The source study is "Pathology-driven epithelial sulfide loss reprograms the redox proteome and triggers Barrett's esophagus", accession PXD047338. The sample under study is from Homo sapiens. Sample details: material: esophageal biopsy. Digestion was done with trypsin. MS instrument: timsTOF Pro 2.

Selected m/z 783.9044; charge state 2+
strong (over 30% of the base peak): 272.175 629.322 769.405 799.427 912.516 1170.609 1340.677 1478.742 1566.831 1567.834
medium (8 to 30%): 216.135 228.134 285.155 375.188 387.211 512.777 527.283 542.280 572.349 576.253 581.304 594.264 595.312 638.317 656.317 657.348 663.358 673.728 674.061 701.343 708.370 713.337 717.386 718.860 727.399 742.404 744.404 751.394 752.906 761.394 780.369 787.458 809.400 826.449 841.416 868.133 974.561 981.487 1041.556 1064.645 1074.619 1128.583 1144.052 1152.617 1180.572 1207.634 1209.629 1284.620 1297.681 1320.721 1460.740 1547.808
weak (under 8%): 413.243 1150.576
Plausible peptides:
  M[Oxidation]VTM[Oxidation]VSVLEDLIGK | 60%
Observed mass: 1565.794 Da
Fragment assignments: {"y12+": 1320.72, "b5+": 594.26, "y6-NH3+": 657.35, "y7+": 787.46, "b5-H2O+": 576.25, "b7+": 780.37}